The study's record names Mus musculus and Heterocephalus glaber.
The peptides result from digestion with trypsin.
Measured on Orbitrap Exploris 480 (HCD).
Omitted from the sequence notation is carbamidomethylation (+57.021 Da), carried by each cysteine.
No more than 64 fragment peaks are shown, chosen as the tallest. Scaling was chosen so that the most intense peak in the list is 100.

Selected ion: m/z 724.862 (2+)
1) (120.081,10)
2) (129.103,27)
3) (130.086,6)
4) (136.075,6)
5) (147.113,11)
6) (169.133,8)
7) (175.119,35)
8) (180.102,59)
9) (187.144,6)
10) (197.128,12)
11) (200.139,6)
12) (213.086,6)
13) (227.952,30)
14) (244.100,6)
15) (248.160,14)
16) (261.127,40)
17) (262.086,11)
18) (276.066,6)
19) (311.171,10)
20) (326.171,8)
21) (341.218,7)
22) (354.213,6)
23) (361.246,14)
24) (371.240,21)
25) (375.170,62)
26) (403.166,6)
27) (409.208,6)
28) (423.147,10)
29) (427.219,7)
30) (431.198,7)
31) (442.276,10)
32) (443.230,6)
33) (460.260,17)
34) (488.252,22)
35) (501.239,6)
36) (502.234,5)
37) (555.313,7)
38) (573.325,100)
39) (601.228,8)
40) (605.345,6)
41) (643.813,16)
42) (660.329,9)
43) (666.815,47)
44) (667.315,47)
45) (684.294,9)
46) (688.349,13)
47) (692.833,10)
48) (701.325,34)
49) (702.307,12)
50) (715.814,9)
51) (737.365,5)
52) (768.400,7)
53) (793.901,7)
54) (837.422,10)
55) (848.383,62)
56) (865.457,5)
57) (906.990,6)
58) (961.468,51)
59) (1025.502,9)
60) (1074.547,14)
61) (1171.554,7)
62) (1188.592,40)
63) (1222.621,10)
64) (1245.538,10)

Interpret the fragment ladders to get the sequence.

Precursor m/z 724.862, charge 2+, neutral mass 1447.709 Da.

y series, read from the C-terminus, beginning at water plus a proton (19.018):
y1 147.113: +128.095 = K
y2 248.160: +101.047 = T
y3 361.246: +113.086 = L/I
y5 573.325: +212.079 = a gap, perhaps D + P
y6 688.349: +115.024 = D
y7 848.383: +160.034 = C(+57.02)
y8 961.468: +113.085 = L/I
y9 1074.547: +113.079 = L/I
y10 1188.592: +114.045 = N
What remains between the final y ion and the whole peptide (MH+)? 260.12 = a gap, perhaps L/I + M(+15.99), or P + Y

b series, read from the N-terminus, beginning at a proton (1.007):
b2 261.127: +260.120 = a gap, perhaps L/I + M(+15.99), or P + Y
b3 375.170: +114.043 = N
b4 488.252: +113.082 = L/I

These steps get as far as {260.120}NLLCD{212.079}LTK, leaving the gaps open. Each L may be isoleucine.

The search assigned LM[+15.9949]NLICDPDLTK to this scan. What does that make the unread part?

The gap of 260.120 is LM[+15.9949], calculated 260.119.
The gap of 212.079 is PD, calculated 212.080.
The peptide's calculated mass is 1447.705 Da.

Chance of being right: 0.99
Assigned peaks:
* 573.325 = y5
* 848.383 = y7
* 375.170 = b3
* 961.468 = y8
* 1188.592 = y10
* 261.127 = b2
* 129.103 = y1-H2O
* 488.252 = b4
* 460.260 = a4
* 248.160 = y2
* 361.246 = y3
* 1074.547 = y9
* 688.349 = y6
* 197.128 = b2-CH4SO
* 147.113 = y1
* 262.086 = internal-M[+15.9949]N
* 311.171 = b3-CH4SO
* 326.171 = internal-PDL
* 427.219 = internal-PDLT
* 555.313 = y5-H2O
* 341.218 = internal-NLI
* 1171.554 = y10-NH3
* 130.086 = y1-NH3
* 213.086 = internal-DP
* 276.066 = internal-CD
* 502.234 = internal-LICD